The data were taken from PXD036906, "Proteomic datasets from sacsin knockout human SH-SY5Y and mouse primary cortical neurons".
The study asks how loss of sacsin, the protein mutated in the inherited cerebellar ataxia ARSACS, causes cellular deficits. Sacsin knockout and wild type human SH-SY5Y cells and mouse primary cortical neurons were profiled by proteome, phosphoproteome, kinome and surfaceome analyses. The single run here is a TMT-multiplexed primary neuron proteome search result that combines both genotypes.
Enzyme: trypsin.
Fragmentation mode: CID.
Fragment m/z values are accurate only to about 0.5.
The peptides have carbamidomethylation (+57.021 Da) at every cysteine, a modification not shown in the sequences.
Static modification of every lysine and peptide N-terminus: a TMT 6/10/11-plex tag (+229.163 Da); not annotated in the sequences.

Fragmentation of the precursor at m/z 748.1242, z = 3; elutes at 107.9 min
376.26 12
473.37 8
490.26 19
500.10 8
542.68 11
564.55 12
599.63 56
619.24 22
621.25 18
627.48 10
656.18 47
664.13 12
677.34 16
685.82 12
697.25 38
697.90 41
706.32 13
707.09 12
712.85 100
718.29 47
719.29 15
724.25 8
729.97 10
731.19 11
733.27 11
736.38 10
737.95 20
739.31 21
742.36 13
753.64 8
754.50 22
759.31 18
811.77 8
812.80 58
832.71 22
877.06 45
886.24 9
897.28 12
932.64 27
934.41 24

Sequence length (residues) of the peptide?
15 amino acid residues.

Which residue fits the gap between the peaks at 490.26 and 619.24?
Here the gap is 128.98, a match for glutamate (E) with its residue mass of 129.04.

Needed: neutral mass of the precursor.
2241.351 Da; that is (m/z − 1.00728) times 3.

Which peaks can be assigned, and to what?
376.26 is y1 +K; 490.26 is y2 +N; 619.24 is y3 +E; 718.29 is y4 +V; 932.64 is y6 +TI; 729.97 is y10^2+; 542.68 is b7^2+; 599.63 is b8^2+ +L; 656.18 is b9^2+ +I; 706.32 is b10^2+ +T; 812.80 is b12^2+ +IV; 877.06 is b13^2+ +E; 934.41 is b14^2+ +N; 742.36 is p-18^3+; 719.29 is y4 13C

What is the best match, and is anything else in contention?
- NITLLHYLITIVENK, very strong, 99%